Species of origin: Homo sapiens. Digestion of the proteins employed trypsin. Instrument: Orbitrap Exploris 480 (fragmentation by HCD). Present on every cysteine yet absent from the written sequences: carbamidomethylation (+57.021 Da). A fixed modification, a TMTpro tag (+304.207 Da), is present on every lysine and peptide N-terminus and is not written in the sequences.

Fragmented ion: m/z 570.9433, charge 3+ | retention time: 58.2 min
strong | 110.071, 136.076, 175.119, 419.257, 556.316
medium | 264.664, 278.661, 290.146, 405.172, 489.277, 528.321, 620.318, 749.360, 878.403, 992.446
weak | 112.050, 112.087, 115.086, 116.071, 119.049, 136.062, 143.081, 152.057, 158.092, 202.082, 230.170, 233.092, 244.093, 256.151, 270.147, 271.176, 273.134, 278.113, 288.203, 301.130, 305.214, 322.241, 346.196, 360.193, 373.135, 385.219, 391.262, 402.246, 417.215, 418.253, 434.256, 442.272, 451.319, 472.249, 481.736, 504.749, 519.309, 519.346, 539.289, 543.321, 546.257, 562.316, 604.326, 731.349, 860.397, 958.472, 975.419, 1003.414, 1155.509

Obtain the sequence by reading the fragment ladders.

At charge 3+, a precursor m/z of 570.9433 gives a neutral mass of 1709.808 Da.

y series, C-terminal end first, starting from the mass of water plus a proton (19.018):
y1 175.119: +156.101 = R
y2 288.203: +113.084 = L/I
y3 402.246: +114.043 = N
y4 489.277: +87.031 = S
y5 620.318: +131.041 = M
y6 749.360: +129.042 = E
y7 878.403: +129.043 = E
y8 992.446: +114.043 = N
y9 1155.509: +163.063 = Y
Step from the last y ion to MH+: 555.31 = possibly H + N, after taking off the terminal +304.21 (order not shown)

For the b series, read from the N-terminus and start from a proton (1.007):
b1 419.257: +418.250 = N with the terminal +304.21
b2 556.316: +137.059 = H

NHYNEEMSNLR, calculated mass 1709.812 Da, is the peptide that was matched. Telling L from I takes more than these masses.

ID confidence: 99%
Fragment annotation: [(110.07, "imm(H)"), (136.08, "imm(Y)"), (419.26, "b1"), (556.32, "b2"), (175.12, "y1"), (278.66, "b2^2"), (992.45, "y8"), (528.32, "a2"), (620.32, "y5"), (749.36, "y6"), (878.40, "y7"), (489.28, "y4"), (305.21, "cleaved tag"), (391.26, "a1"), (158.09, "y1-NH3"), (1155.51, "y9"), (975.42, "y8-NH3"), (860.40, "y7-H2O"), (417.22, "b4^2"), (539.29, "b2-NH3"), (244.09, "NE internal"), (288.20, "y2"), (481.74, "b5^2"), (112.09, "imm(R-NH3)"), (271.18, "y2-NH3"), (373.14, "NEE internal"), (278.11, "YN internal"), (270.15, "b2-NH3^2"), (360.19, "b3^2"), (202.08, "SN internal"), (731.35, "y6-H2O"), (402.25, "y3"), (385.22, "y3-NH3"), (546.26, "b6^2"), (472.25, "y4-NH3"), (301.13, "HY internal"), (273.13, "HY-CO internal")]